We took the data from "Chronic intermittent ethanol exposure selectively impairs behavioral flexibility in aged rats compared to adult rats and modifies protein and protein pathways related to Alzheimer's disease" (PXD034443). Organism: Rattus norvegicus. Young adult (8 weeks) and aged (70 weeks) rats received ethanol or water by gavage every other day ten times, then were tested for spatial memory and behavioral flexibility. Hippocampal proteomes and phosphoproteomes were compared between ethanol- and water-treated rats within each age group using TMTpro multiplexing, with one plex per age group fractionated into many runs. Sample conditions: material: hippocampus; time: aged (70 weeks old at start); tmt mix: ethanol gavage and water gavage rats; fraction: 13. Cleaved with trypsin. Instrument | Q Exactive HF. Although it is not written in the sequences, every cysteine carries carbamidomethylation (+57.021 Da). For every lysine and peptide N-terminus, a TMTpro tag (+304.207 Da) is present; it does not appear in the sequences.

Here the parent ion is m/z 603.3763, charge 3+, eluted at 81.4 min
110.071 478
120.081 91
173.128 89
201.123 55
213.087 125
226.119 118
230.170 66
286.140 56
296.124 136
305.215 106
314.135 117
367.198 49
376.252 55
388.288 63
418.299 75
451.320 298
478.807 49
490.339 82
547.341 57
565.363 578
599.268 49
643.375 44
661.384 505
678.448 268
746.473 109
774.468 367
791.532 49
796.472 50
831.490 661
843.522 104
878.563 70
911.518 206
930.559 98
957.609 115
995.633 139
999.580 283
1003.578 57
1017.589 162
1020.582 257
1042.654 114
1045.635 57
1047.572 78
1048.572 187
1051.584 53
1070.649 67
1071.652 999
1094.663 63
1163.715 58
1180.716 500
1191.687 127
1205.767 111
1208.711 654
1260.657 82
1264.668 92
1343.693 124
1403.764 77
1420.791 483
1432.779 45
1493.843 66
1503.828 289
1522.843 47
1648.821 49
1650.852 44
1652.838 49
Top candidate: LEGGIGVSLINK
Confidence: 0.99
Monoisotopic mass: 1807.1064 Da
Intensity explained: 34%
Bonds covered: 10 of 11
Marked peaks:
  305.215 cleaved tag
  418.299 b1
  451.320 y1
  547.341 b2
  565.363 y2
  643.375 b4-H2O
  661.384 b4
  678.448 y3
  746.473 a5
  774.468 b5
  791.532 y4
  831.490 b6
  878.563 y5
  930.559 b7
  999.580 b8-H2O
  1017.589 b8